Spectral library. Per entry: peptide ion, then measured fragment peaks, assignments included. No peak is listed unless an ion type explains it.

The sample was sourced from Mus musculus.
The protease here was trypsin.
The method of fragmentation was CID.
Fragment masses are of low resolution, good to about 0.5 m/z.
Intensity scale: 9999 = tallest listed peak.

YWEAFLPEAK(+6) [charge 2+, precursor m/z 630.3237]
    "322.26","4812" = a2
    "350.18","8241" = b2
    "450.32","9223" = y4
    "479.18","5663" = b3
    "550.12","2678" = b4
    "563.23","6201" = y5
    "621.29","8310" = precursor-H2O^2
    "697.38","2854" = b5
    "710.20","3476" = y6
    "764.47","2077" = y7-NH3
    "781.38","7826" = y7
    "782.26","4108" = y7+i
    "810.35","7944" = b6
    "910.43","9999" = y8
P(correct): 99%